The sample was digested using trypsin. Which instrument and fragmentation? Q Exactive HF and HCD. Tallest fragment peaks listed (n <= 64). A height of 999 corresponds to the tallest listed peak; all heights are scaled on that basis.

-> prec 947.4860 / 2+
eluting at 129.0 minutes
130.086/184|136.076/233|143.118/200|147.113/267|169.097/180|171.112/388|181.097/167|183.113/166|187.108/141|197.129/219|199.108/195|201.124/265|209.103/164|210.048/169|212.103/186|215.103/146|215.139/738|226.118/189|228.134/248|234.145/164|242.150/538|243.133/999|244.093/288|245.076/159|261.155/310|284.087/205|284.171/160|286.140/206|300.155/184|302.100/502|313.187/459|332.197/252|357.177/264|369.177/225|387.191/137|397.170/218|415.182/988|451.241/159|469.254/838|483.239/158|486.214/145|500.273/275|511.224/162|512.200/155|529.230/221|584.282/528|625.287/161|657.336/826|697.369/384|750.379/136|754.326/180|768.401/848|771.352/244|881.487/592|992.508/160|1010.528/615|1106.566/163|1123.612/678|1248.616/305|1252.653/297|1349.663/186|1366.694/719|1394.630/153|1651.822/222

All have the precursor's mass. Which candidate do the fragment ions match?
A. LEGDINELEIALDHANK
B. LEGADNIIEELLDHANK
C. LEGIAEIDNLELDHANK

Chosen: A (LEGDINELEIALDHANK). b and y ion matches: 17 for A, 10 for B and 9 for C.

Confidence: almost certain
Ion assignments: 243.133 = b2, 415.182 = b4, 768.401 = y7, 469.254 = y4, 215.139 = a2, 1366.694 = y12, 1123.612 = y10, 1010.528 = y9, 881.487 = y8, 584.282 = y5, 302.100 = internal-EGD, 697.369 = y6, 261.155 = y2, 1252.653 = y11, 244.093 = internal-NE, 147.113 = y1, 357.177 = internal-INE, 332.197 = y3, 228.134 = internal-IN, 771.352 = b7, 1651.822 = y15, 397.170 = b4-18, 286.140 = internal-GDI, 284.087 = internal-EGD-18, 1349.663 = y12-17, 130.086 = y1-17, 300.155 = b3, 754.326 = b7-17, 209.103 = internal-HA, 625.287 = b6-17, 992.508 = y9-18, 451.241 = y4-18, 387.191 = a4